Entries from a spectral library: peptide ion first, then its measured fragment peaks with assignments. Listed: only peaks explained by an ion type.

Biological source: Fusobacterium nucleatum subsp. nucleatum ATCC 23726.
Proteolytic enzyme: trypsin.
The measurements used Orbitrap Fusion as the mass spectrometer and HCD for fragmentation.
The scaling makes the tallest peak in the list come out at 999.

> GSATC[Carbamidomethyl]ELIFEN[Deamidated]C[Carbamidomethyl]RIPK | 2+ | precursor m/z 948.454
198.087	130	b3-H2O
216.098	129	b3
244.168	211	y2
317.144	207	b4
391.128	104	internal TC[Carbamidomethyl]E
403.165	101	internal C[Carbamidomethyl]EL
673.381	999	y5
701.297	163	b7-H2O
788.398	347	y6
917.459	362	y7
939.461	171	precursor-H2O^2+
1064.529	581	y8
1177.589	302	y9
1290.710	188	y10
Probability correct: 95%

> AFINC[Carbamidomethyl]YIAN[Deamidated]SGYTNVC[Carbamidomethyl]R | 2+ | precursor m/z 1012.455
175.118	278	y1
191.118	201	a2
219.112	215	b2
335.148	138	y2
438.145	219	internal NC[Carbamidomethyl]Y
869.396	230	y7
956.428	764	y8
1071.463	732	y9
1142.486	999	y10
1255.562	460	y11
1418.657	200	y12
1419.661	260	y12 M+1
Probability correct: 99%